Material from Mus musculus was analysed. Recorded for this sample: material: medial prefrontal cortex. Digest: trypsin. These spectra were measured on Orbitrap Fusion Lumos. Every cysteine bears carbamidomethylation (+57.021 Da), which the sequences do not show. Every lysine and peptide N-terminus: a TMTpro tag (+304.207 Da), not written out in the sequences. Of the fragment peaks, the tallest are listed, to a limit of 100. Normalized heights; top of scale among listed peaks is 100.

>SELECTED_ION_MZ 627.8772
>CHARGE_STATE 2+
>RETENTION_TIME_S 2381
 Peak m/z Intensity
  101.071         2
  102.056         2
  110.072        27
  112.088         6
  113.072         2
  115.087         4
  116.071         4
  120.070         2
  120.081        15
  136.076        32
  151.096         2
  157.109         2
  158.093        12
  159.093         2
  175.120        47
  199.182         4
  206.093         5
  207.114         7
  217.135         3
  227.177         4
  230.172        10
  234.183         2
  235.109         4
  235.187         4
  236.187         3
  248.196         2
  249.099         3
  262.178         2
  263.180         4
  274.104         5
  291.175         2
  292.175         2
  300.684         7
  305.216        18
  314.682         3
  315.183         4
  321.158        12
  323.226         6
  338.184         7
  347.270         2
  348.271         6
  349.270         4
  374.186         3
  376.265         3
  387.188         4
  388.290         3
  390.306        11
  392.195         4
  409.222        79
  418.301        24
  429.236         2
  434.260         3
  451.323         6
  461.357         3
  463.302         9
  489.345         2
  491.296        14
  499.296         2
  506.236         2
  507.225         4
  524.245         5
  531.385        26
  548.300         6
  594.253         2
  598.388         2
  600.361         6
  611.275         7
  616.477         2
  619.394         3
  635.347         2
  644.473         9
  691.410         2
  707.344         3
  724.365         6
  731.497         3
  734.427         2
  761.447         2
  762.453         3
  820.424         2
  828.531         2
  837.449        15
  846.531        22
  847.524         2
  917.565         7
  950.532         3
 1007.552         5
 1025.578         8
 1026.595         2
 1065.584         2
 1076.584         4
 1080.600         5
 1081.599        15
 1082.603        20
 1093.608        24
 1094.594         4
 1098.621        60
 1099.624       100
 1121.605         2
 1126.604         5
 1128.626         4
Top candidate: ILISDAYR
Probability: 0.99
Competing matches: nothing close
Formula: C51[13C]7H96N12[15N]2O16
Theoretical neutral mass: 1253.7304 Da
Error: +7.5 ppm
Share of listed intensity explained: 43%
Backbone bonds with an ion: 7 of 7
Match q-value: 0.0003
Species: Mus musculus
Measured neutral mass: 1253.740 Da
Order not fixed by the main ion series: none
Peaks accounted for: 112.088 immonium R-NH3, 136.076 immonium Y, 157.109 y_1-H2O, 158.093 y_1-NH3, 175.120 y_1, 274.104 SDA internal, 305.216 intact tag, 321.158 y_2-NH3, 338.184 y_2, 387.188 ISDA internal, 390.306 a_1, 392.195 y_3-NH3, 409.222 y_3, 418.301 b_1, 429.236 LISD internal, 506.236 y_4-H2O, 507.225 y_4-NH3, 524.245 y_4, 531.385 b_2, 594.253 y_5-NH3, 611.275 y_5, 616.477 a_3, 644.473 b_3, 707.344 y_6-NH3, 724.365 y_6, 731.497 b_4, 820.424 y_7-NH3, 837.449 y_7, 846.531 b_5, 917.565 b_6